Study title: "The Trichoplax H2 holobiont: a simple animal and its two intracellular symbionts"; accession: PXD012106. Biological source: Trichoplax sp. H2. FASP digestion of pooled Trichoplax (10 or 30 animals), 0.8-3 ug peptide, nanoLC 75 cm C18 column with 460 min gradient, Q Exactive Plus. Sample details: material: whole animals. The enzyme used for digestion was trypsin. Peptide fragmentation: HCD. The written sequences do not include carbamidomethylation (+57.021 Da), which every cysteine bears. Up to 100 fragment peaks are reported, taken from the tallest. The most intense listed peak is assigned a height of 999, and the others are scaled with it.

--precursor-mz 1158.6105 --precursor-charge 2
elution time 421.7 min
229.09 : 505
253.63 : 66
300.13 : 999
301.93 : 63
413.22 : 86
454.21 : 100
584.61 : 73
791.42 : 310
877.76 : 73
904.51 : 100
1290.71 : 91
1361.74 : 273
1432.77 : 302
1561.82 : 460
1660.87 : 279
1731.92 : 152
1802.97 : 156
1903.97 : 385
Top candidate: NNAITAAVEAACLILSVDETIK, 99%
PTMs: only the fixed ones
Elemental formula: C99H170N26O35S
Calculated monoisotopic mass: 2315.2043 Da
Error: +0.9 ppm
Intensity explained: 92%
Backbone bonds with an ion: 12 of 21
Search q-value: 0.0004
Matched peaks: 300.13 b3 | 229.09 b2 | 1561.82 y14 | 1903.97 y18 | 791.42 y7 | 1432.77 y13 | 1660.87 y15 | 1361.74 y12 | 1802.97 y17 | 1731.92 y16 | 904.51 y8 | 1290.71 y11 | 413.22 b4